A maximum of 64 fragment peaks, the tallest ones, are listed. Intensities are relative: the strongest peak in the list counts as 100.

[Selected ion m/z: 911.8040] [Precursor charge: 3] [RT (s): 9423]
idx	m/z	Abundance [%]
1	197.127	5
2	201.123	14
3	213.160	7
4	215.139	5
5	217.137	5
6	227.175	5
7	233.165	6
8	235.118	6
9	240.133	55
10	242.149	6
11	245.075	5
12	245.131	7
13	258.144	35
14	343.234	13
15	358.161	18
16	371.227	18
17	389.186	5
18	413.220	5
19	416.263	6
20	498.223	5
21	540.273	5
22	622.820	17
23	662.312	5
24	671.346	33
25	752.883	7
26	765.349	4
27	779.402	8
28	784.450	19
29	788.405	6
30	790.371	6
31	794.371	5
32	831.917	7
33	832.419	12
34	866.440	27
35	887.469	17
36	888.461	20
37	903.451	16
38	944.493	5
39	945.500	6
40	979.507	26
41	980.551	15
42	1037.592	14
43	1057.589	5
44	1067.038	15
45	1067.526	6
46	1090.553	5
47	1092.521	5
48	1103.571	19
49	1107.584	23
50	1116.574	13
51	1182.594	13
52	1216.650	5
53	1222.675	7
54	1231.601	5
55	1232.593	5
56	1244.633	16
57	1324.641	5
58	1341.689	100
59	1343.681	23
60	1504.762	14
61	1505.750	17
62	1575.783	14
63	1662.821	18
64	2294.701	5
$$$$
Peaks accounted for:
201.12,LS internal
213.16,VI internal
217.14,IM-28 internal
227.18,LL internal
235.12,PH internal
240.13,b3-18
242.15,QL internal
245.08,DE internal
245.13,IM internal
258.14,b3
343.23,a4
358.16,DEL internal
371.23,b4
416.26,y4
622.82,y11^2
671.35,y12^2
752.88,y13^2
779.40,y7
788.41,y14^2
831.92,y15^2
832.42,y15^2 M+1
866.44,y8
888.46,y16^2
979.51,y9
1067.04,y19^2
1090.55,y10-17
1107.58,y10
1116.57,y20^2
1244.63,y11
1324.64,y12-17
1341.69,y12
1504.76,y13
1575.78,y14
1662.82,y15
First choice: ASVIMVDELLSAYPHQLSFSEAGLR
Confidence: 0.99
Monoisotopic mass: 2732.3844 Da
Source protein: Sodium/potassium/calcium exchanger 3 (Slc24a3, Q99PD7)
Precursor neutral mass: 2732.390 Da
Order taken from the database: A1-V3, D7-L9, F19-E21, A22-R25

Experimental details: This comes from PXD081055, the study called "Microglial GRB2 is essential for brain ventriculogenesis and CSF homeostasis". Organism: Mus musculus. Experimental condition: material: whole brain; genotype: microglia-specific Grb2 knockout (Cx3cr1-Cre Grb2 fl/fl); health: hydrocephalus. Enzyme used for proteolysis: trypsin. Fragmentation: HCD; instrument: Q Exactive Plus.